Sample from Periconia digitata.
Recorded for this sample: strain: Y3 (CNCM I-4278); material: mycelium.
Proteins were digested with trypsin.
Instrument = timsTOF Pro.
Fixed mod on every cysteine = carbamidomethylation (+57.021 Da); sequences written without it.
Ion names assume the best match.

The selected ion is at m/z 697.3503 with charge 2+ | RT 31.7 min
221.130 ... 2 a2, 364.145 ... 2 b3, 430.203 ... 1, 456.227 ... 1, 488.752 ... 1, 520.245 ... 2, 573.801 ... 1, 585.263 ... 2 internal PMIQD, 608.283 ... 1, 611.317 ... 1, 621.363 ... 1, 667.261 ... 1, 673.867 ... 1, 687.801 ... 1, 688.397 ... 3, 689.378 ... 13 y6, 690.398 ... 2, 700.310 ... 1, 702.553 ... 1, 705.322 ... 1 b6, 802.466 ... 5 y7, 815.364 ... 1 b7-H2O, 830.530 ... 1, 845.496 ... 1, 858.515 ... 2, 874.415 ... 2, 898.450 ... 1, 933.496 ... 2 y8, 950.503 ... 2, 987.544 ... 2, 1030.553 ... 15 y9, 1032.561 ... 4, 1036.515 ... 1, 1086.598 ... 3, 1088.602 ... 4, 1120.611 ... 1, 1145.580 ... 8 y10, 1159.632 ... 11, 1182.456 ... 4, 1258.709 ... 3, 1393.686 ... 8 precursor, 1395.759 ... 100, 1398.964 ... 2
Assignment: TFDPMIQDVVTK (0.90)
Molecular formula: C62H100N14O20S; Calculated mass: 1392.6959 Da; Bond coverage: 5 of 11; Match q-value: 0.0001; Protein match: Glutathione reductase (PDIGIT_LOCUS11830, A0A9W4UPE5); Residues: 276-287; Order not fixed by the main ion series: T1-F2, Q7-K12